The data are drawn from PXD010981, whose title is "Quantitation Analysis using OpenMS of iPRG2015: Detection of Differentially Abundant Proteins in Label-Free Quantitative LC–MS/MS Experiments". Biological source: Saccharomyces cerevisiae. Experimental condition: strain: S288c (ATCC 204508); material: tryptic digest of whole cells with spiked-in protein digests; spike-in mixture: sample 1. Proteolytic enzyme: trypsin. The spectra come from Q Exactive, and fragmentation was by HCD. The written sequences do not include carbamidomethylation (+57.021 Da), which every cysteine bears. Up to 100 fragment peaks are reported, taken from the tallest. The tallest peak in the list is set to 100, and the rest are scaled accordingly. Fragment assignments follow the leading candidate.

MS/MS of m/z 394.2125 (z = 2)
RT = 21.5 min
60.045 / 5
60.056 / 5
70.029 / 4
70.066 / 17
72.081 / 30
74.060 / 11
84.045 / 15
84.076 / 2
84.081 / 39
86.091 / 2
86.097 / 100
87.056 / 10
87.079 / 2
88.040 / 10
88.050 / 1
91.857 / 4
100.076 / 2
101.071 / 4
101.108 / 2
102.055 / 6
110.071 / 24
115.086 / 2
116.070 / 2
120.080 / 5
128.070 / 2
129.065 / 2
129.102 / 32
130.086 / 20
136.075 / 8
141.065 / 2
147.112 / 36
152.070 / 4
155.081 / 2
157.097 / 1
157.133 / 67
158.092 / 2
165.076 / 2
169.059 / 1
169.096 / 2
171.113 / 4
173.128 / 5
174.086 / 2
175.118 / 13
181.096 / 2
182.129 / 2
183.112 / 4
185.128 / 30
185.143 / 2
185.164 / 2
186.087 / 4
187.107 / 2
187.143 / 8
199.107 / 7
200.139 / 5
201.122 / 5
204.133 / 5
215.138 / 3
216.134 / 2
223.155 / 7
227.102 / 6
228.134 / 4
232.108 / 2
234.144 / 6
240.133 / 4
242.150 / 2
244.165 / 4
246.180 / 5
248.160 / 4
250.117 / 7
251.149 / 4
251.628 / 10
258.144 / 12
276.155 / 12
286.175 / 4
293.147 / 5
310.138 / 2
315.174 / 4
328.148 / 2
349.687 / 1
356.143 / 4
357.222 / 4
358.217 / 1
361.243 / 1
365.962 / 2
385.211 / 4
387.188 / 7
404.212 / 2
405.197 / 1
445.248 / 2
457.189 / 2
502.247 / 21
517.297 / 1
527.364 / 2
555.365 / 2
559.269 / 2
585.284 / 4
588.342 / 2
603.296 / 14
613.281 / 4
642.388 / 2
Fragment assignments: 147.11 y1 +K, 276.16 y2 +E, 405.20 y3 +E, 502.25 y4 +P, 251.63 y4^2, 603.30 y5 +T, 185.13 b2 +AL, 286.18 b3 +T, 129.10 y1-18, 130.09 y1-17, 258.14 y2-18, 387.19 y3-18, 585.28 y5-18, 293.15 y5-18^2, 349.69 y6-18^2, 157.13 a2, 171.11 TP-28 internal, 181.10 TP-18 internal, 187.14 LT-28 internal, 199.11 TP internal, 215.14 LT internal, 227.10 PE internal, 310.14 TPE-18 internal, 328.15 TPE internal, 356.14 PEE internal, 457.19 TPEE internal, 70.07 imm P, 74.06 imm T, 84.05 imm E-18, 84.08 imm K-17, 86.10 imm L/I, 101.11 imm K, 102.06 imm E
Leading candidate: ALTPEEK (confidence 0.98)
Theoretical neutral mass: 786.4123 Da
Intensity explained: 65%
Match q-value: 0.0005
Protein's organism: Saccharomyces cerevisiae
Precursor neutral mass: 786.410 Da
Order not fixed by the main ion series: A1-L2